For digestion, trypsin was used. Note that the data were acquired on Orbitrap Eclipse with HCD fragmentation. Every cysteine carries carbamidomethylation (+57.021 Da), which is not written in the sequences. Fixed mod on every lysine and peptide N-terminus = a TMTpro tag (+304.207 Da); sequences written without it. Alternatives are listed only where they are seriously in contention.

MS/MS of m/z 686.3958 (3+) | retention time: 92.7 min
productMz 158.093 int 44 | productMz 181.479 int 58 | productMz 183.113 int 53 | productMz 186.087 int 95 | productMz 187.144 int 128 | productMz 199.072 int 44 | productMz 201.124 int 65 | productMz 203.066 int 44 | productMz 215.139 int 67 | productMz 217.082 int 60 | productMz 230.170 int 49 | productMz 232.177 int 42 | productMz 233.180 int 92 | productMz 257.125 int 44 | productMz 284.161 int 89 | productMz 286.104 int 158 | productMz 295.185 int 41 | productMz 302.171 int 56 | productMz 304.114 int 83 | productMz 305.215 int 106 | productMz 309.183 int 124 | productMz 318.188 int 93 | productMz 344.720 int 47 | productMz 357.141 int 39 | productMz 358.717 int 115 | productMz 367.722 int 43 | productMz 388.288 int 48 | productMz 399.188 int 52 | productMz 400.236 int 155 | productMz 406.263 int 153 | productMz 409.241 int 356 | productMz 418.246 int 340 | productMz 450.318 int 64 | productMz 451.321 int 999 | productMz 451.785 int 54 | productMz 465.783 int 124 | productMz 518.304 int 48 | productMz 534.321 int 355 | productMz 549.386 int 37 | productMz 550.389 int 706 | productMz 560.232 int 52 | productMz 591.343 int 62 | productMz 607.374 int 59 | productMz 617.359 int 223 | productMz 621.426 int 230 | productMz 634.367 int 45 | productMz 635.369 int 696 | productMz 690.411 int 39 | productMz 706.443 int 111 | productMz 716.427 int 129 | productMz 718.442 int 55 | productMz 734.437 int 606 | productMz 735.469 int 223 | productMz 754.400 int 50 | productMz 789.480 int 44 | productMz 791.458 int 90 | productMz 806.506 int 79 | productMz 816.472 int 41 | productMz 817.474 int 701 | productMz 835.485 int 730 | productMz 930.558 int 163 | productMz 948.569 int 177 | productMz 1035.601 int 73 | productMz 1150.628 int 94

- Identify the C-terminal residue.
  It is lysine (K).

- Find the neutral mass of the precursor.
  With 1.00728 as the proton mass, (m/z − 1.00728) × 3 = 2056.166 Da.

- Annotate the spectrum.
  451.321 [y1 +K], 550.389 [y2 +V], 621.426 [y3 +A], 735.469 [y4 +N], 806.506 [y5 +A], 406.263 [b1 +T], 534.321 [b2 +Q], 635.369 [b3 +T], 734.437 [b4 +V], 835.485 [b5 +T], 948.569 [b6 +I], 1035.601 [b7 +S], 1150.628 [b8 +D], 718.442 [y4-NH3], 789.480 [y5-NH3], 617.359 [b3-H2O], 716.427 [b4-H2O], 817.474 [b5-H2O], 930.558 [b6-H2O], 607.374 [a3], 706.443 [a4], 158.093 [internal-AN-CO], 183.113 [internal-TV-H2O], 186.087 [internal-AN], 187.144 [internal-TI-CO], 199.072 [internal-DT-H2O], 201.124 [internal-TV], 203.066 [internal-SD], 215.139 [internal-TI], 217.082 [internal-DT], 257.125 [internal-ANA], 284.161 [internal-TVT-H2O], 286.104 [internal-SDT-H2O], 302.171 [internal-TVT], 304.114 [internal-SDT], 305.215 [tag ion]

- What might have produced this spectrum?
  TQTVTISDTANAVK
Probability correct: 0.99

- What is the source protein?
  Protein 4.1 (Epb41, P48193, Mus musculus), residues 728 to 741.